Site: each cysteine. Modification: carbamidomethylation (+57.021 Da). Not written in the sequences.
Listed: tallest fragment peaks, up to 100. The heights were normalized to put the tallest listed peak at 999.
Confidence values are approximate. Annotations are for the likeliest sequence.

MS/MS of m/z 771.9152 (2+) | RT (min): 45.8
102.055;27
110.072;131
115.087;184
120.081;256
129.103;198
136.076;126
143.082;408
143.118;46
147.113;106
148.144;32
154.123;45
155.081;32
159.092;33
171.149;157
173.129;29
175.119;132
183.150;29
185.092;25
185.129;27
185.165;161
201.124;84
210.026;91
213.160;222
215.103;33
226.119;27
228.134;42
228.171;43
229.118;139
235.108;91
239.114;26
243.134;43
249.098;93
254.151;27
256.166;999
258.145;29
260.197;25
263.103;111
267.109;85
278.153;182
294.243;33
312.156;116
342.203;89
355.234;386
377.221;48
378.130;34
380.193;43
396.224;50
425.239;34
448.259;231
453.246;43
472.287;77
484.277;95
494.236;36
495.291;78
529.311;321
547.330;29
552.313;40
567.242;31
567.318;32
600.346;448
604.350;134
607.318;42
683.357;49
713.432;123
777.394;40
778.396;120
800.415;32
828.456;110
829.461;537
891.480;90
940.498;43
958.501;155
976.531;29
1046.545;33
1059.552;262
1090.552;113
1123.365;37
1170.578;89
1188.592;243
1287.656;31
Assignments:
y1	147.113
y2	278.153
y3	377.221
y4	448.259
y5	547.330
y6	604.350
y9	829.461
y10	958.501
y11	1059.552
y12	1188.592
y13	1287.656
b1	143.082
b2	256.166
b3	355.234
b4	484.277
y1-H2O	129.103
y10-H2O	940.498
y12-H2O	1170.578
b5-H2O	567.318
a1	115.087
a2	228.171
internal GP	155.081
internal LV-CO	185.165
internal VE-CO	201.124
internal LV	213.160
internal GPA	226.119
internal AGV	228.134
internal VE	229.118
internal LVE	342.203
internal PAGVA	396.224
internal PAGVAV	495.291
immonium E	102.055
Best candidate: (carb)-VLVETEGPAGVAVMK (highly likely, 90%)
Mods: carbamylation on the N-terminus
Chemical formula: C67H115N17O22S
Monoisotopic mass: 1541.8123 Da
Explained intensity: 59%
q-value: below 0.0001
Protein match: Enoyl-CoA delta isomerase 1, mitochondrial (Eci1, P42125)
Protein positions: 34-48
Taxon: Mus musculus

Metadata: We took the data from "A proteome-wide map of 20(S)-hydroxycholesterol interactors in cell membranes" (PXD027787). Material from Mus musculus was analysed. Experimental condition: strain: NIH3T3; material: cell lysate; extract: biotinylated 20(S)-hydroxycholesterol probe pulldown. The digest was prepared with trypsin. MS2 fragmentation method: HCD.